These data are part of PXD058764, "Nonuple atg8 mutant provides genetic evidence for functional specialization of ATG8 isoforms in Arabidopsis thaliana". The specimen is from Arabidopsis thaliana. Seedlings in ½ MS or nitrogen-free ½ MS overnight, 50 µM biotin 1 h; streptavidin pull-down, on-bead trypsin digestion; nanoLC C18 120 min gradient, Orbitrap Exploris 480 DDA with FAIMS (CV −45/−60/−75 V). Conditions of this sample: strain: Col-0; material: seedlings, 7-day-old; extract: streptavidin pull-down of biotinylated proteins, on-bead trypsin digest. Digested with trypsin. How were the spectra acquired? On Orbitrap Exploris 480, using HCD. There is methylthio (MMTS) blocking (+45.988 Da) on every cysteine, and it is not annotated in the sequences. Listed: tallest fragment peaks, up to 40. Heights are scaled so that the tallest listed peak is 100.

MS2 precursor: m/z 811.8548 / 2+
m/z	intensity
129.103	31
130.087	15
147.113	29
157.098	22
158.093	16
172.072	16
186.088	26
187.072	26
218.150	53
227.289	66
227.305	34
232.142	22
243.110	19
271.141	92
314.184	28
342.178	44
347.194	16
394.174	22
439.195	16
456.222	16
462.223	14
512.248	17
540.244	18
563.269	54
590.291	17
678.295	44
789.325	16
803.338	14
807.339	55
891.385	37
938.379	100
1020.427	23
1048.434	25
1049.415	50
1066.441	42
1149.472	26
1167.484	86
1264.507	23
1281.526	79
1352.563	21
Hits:
1. VGNANTQMEDTDEAK	secure, 99%
Elemental formula: C63H103N19O29S
Calculated monoisotopic mass: 1621.6890 Da
Precursor mass error: +3.7 ppm
Intensity explained: 81%
Cleavages seen: 13 of 14
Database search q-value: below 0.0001
Neutral mass: 1621.695 Da
Order taken from the database: V1-G2
Fragment assignments:
129.103 → a(2)
130.087 → y(1)-17
147.113 → y(1)
157.098 → b(2)
158.093 → int. NA-28
172.072 → int. GN
186.088 → int. NA
218.150 → y(2)
243.110 → int. GNA
271.141 → b(3)
314.184 → a(4)
342.178 → b(4)
347.194 → y(3)
439.195 → b(5)-17
456.222 → b(5)
462.223 → y(4)
540.244 → b(6)-17
563.269 → y(5)
678.295 → y(6)
789.325 → y(7)-18
803.338 → parent-17^2+
807.339 → y(7)
938.379 → y(8)
1048.434 → y(9)-18
1049.415 → y(9)-17
1066.441 → y(9)
1149.472 → y(10)-18
1167.484 → y(10)
1264.507 → y(11)-17
1281.526 → y(11)
1352.563 → y(12)